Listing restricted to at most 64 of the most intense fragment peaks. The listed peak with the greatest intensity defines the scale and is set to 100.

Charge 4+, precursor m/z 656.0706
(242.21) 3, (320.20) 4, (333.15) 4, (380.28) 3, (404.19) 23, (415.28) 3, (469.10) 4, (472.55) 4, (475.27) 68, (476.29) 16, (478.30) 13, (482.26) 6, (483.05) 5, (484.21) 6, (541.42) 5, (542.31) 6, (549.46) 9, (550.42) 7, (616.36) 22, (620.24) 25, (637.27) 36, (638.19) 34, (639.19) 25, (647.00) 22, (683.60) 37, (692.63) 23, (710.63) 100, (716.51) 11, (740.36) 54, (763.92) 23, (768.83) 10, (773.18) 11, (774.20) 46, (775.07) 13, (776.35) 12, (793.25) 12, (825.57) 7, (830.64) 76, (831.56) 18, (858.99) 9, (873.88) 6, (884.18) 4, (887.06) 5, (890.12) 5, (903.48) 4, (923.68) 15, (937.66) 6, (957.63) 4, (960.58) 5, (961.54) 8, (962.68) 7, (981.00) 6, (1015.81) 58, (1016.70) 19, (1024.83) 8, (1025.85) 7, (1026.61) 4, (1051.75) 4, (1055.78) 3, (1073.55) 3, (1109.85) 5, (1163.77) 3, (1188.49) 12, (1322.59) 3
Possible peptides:
1) DHSSIDTTRQELYLWDSVAASAR	strong, 90%
Elemental formula: C112H173N33O40 | Error: +0.6 ppm | Backbone bonds with an ion: 10 of 22 | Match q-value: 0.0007
Annotated peaks:
b14++	830.64
y5	475.27
b17-H2O++ or b17-NH3++	1015.81
b13++	774.20
b17+++ or b12-H2O++	683.60
b6-H2O	637.27
y11++	620.24
b12++	692.63
y4	404.19
b20+++	763.92
b15+++	616.36
y5 M+1	476.29
b15++	923.68
y8	776.35
b21++	1188.49
b18+++	716.51
b17++	1024.83
b16++	981.00
b19++	1109.85
y3	333.15

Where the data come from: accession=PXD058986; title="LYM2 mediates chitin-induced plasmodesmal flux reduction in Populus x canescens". The biological source of the sample is Populus tremula x Populus alba. Digestion enzyme: trypsin. Instrument of acquisition: LTQ Orbitrap Velos. MS2 resolution: low (0.5 m/z tolerance).